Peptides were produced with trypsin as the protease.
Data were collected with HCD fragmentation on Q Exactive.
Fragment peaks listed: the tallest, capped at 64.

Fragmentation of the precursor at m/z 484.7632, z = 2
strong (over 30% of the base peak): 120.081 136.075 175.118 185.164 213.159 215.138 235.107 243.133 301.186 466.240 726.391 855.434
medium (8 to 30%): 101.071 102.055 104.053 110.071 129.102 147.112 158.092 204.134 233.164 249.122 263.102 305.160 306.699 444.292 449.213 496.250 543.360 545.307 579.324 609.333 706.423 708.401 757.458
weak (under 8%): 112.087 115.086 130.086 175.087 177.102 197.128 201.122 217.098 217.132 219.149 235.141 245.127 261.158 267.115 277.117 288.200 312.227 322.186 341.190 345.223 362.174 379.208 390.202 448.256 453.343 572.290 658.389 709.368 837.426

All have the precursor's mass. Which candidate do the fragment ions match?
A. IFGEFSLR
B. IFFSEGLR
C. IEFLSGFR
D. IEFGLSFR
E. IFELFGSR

It's C: IEFLSGFR. Compare the matched b and y ions: 4 for A, 5 for B, 9 for C, 7 for D and 6 for E.

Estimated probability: 99%
Labelled peaks:
- 175.12: y1
- 322.19: y2
- 379.21: y3
- 466.24: y4
- 579.32: y5
- 726.39: y6
- 855.43: y7
- 243.13: b2
- 390.20: b3
- 158.09: y1-NH3
- 305.16: y2-NH3
- 449.21: y4-NH3
- 709.37: y6-NH3
- 837.43: y7-H2O
- 215.14: a2
- 102.06: imm(E)
- 112.09: imm(R-NH3)
- 120.08: imm(F)